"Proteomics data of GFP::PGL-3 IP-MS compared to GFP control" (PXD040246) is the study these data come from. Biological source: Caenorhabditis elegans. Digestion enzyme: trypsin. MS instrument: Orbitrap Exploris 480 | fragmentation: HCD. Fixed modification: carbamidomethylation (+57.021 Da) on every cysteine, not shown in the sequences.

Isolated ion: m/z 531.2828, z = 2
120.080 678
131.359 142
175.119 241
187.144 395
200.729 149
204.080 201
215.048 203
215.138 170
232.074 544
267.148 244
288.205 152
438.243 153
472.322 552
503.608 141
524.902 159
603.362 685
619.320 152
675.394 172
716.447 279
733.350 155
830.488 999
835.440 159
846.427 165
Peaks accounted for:
ion	m/z
y1	175.119
a2	204.080
b2	232.074
y2	288.205
y4	472.322
y5	603.362
y6	716.447
y7	830.488
Assignment: ACNLMAIIR
How sure: firm, 99%
Close rivals: none
Monoisotopic mass: 1060.5522 Da
Precursor error: -1.0 ppm
Intensity explained: 53%
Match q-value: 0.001
From protein: AP-3 complex subunit delta (apd-3, O16637)
Position in protein: 573-581
Residues whose order the peaks leave open: A1-C2, A6-I7